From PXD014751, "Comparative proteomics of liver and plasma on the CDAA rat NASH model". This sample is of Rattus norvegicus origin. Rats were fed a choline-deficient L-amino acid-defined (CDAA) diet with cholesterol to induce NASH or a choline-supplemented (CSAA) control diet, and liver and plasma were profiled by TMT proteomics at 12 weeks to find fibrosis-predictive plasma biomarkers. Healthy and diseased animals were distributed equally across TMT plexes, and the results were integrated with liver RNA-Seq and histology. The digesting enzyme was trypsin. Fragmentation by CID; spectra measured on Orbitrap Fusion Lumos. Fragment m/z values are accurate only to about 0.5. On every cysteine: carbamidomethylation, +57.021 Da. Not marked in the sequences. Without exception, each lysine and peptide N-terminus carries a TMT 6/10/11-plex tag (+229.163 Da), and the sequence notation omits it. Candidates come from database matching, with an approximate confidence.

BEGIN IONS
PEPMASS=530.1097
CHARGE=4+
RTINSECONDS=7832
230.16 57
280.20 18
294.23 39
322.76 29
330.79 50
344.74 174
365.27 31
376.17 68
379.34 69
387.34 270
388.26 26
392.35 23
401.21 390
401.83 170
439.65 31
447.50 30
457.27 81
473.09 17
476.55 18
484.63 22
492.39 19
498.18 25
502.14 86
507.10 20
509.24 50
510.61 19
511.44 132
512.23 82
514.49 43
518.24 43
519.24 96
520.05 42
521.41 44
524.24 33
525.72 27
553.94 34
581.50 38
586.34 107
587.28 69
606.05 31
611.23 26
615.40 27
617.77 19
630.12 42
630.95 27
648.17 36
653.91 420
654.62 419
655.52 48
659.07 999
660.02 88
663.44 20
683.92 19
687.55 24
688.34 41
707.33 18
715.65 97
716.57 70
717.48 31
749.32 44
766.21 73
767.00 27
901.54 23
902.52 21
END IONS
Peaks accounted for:
- b2^2+, 344.74
- y1, 376.17
- b3^2+, 401.21
- b6^3+, 457.27
- b7^3+ or y9^3+, 511.44
- y5^2+, 553.94
- y3, 586.34
- y7^2+, 659.07
- b2, 688.34
- y8^2+, 715.65
- y4, 749.32
Peptide: KTIPIKYPLK, 0.95
PTMs: only the fixed ones
Formula: C91[13C]16H181N17[15N]4O21
Explained intensity: 41%
Bonds covered: 6 of 9
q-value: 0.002
Measured neutral mass: 2116.410 Da